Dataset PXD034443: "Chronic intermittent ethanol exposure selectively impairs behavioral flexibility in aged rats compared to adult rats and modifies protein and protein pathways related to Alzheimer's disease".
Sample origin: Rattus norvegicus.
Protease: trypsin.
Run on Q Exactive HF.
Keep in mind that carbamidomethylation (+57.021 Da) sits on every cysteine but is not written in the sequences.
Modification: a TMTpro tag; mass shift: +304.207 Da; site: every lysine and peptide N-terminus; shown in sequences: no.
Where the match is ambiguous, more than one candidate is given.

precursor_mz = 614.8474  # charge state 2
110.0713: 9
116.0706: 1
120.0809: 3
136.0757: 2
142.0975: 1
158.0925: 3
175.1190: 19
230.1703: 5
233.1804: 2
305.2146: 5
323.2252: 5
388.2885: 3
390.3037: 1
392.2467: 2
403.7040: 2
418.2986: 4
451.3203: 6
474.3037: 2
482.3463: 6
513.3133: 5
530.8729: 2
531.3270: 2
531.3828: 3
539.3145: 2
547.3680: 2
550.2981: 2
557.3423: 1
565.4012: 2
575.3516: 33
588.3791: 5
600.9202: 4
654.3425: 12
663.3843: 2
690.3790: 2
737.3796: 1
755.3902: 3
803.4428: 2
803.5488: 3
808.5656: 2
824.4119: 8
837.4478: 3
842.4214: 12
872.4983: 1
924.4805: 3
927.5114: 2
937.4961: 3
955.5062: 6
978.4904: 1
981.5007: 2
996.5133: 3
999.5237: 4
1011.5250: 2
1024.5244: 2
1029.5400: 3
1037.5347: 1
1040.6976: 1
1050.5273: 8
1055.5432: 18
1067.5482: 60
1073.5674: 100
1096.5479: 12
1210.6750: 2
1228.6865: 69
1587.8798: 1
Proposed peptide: SFDTSLVR
How sure: almost certain, 99%
Also possible: none
Chemical formula: C48[13C]7H90N12[15N]2O17; Theoretical neutral mass: 1227.6784 Da; Mass error: +1.5 ppm; Cleavages seen: 7 of 7; Source protein: Renin receptor (Atp6ap2, Q6AXS4); Species: Rattus norvegicus; Stretches of unproven order: none
Peak assignments:
175.1190 y1
474.3037 y4
575.3516 y5
690.3790 y6
837.4478 y7
392.2467 b1
539.3145 b2
654.3425 b3
755.3902 b4
842.4214 b5
955.5062 b6
158.0925 y1-17
557.3423 y5-18
737.3796 b4-18
824.4119 b5-18
937.4961 b6-18
927.5114 a6
1228.6865 precursor
120.0809 Imm-F
305.2146 cleaved tag